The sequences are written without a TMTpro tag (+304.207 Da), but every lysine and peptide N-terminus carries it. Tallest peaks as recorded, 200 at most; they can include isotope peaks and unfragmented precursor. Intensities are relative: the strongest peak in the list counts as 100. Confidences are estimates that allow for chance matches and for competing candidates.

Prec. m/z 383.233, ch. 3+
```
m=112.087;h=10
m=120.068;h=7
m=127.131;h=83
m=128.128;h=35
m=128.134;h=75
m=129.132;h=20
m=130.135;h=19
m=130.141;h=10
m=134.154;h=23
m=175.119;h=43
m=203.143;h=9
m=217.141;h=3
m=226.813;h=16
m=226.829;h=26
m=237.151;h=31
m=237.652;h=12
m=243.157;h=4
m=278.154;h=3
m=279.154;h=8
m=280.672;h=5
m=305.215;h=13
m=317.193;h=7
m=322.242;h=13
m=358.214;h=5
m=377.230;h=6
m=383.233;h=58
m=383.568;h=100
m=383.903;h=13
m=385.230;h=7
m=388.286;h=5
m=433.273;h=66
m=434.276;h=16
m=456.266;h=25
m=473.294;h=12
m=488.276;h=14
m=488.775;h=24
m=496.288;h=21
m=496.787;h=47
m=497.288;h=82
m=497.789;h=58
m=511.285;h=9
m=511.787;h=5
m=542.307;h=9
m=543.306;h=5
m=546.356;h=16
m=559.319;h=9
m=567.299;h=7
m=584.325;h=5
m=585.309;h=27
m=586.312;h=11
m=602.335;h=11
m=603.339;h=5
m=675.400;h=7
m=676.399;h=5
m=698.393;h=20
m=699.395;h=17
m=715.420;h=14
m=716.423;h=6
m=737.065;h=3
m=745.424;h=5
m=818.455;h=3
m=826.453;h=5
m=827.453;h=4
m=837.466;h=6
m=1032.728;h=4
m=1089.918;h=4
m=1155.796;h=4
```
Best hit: QIEAARR - highly likely
PTMs: only the fixed ones
Formula: C42[13C]7H87N15[15N]2O14
Calculated monoisotopic mass: 1146.6794 Da
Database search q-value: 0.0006
Observed mass: 1146.677 Da
Marked peaks:
| m/z | ion |
|---|---|
| 175.119 | y1 |
| 473.294 | y4 |
| 237.151 | y4 2+ |
| 602.335 | y5 |
| 715.420 | y6 |
| 358.214 | y6 2+ |
| 433.273 | b1 |
| 546.356 | b2 |
| 675.400 | b3 |
| 385.230 | y3-NH3 |
| 456.266 | y4-NH3 |
| 584.325 | y5-H2O |
| 585.309 | y5-NH3 |
| 698.393 | y6-NH3 |
| 377.230 | precursor-H2O 3+ |
| 383.233 | precursor 3+ |
| 112.087 | R-NH3 immonium |
| 305.215 | tag ion |
| 127.131 | reporter ion |
| 128.128 | reporter ion |
| 128.134 | reporter ion |
| 129.132 | reporter ion |
| 130.135 | reporter ion |
| 130.141 | reporter ion |
| 134.154 | reporter ion |
| 237.652 | y4 2+ isotope |
| 434.276 | b1 isotope |
| 586.312 | y5-NH3 isotope |
| 603.339 | y5 isotope |
| 676.399 | b3 isotope |
| 699.395 | y6-NH3 isotope |
| 716.423 | y6 isotope |

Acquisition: Peptides were produced with trypsin as the protease. What were the spectra measured on? Orbitrap Fusion Lumos.